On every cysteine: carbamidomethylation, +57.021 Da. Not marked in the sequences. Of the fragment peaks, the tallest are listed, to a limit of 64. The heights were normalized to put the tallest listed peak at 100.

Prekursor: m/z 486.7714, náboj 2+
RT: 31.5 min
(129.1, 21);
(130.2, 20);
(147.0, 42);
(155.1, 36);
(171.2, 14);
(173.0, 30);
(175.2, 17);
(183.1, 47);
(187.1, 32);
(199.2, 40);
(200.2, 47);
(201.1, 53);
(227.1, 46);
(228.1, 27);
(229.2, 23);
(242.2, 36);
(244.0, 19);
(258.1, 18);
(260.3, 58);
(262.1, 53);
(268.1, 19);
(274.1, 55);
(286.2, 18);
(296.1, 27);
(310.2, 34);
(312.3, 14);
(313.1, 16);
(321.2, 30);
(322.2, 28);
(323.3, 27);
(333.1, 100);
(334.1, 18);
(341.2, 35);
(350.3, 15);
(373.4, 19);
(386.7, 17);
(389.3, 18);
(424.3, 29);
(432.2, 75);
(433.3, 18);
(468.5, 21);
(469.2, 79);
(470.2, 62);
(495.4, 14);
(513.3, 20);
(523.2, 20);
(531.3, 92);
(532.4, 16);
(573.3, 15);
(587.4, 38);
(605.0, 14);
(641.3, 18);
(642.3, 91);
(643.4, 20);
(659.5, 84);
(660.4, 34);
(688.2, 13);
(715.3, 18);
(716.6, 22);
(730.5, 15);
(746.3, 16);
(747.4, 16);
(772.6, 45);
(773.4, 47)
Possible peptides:
1) EAIQVVADK	confident, 99%
Modifications: none; Formula: C42H73N11O15; Calculated mass: 971.5288 Da; Mass error: -0.5 ppm; Matched intensity: 38%; Cleavages seen: 7 of 8; Measured neutral mass: 971.528 Da
Peak identities: y1 = 147.0, y2 = 262.1, y3 = 333.1, y4 = 432.2, y5 = 531.3, y6 = 659.5, y7 = 772.6, b2 = 201.1, y1-H2O = 129.1, b2-H2O = 183.1, b3-H2O = 296.1, b4-H2O = 424.3, b5-H2O = 523.2, a2 = 173.0, a3 = 286.2, y4 isotope = 433.3, y5 isotope = 532.4, y6 isotope = 660.4

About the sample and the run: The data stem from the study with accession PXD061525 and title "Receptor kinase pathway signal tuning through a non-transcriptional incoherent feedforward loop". Material from Arabidopsis thaliana was analysed. The study asks how CLE45 peptide signalling through the receptor kinase BAM3 regulates its downstream effector MAKR5 in Arabidopsis vascular development. MAKR5-GFP was immunoprecipitated from wild-type or bam3-2 backgrounds after mock or CLE45 treatment in three experiments (roots, seedlings, VISUAL-assay cotyledons). Interactors and MAKR5 phosphorylation were analysed by LC-MS/MS. Sample details: treatment: CLE45 peptide; material: roots; dose: 20 nM; time: 3 h treatment; extract: anti-GFP immunoprecipitate, gel lane 15-250 kDa. Proteins were subjected to digestion with trypsin. Note that the instrument was Orbitrap Fusion. Expect fragment mass errors of up to 0.5 m/z.